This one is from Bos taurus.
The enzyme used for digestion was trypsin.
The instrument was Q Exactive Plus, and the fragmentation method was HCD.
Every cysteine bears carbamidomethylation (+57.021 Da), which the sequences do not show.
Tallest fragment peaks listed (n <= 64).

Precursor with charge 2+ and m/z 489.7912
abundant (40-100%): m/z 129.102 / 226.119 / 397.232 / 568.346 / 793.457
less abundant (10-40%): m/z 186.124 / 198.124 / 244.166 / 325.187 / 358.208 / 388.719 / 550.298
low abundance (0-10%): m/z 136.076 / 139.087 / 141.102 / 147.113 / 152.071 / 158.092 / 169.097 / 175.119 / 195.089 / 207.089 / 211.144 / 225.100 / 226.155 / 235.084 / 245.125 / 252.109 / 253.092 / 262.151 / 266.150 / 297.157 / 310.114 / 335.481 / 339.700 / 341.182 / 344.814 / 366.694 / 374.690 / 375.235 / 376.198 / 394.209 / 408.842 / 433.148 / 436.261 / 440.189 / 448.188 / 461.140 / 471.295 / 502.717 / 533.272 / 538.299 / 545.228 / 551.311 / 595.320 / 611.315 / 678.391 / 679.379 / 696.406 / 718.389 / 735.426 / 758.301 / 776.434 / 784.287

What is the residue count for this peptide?
The peptide has 9 residues.

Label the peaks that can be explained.
y1: 147.113
y2: 244.166
y3: 358.208
y4: 471.295
y5: 568.346
y6: 696.406
y7: 793.457
y7++: 397.232
b2: 186.124
y1-H2O: 129.102
y2-H2O: 226.155
y3-NH3: 341.182
y6-NH3: 679.379
y7-NH3: 776.434
y7-NH3++: 388.719
b2-NH3: 169.097
b3-NH3: 266.150
b4-NH3: 394.209
b7-NH3: 718.389
int(PQ-CO): 198.124
int(PL): 211.144
int(PQ): 226.119
int(PLN): 325.187
int(PQPLN): 550.298

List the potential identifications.
GKPQPLNPK
Match probability: 0.99

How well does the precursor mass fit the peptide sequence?
Taking 489.7902 as the calculated m/z, the error equals +2.1 ppm.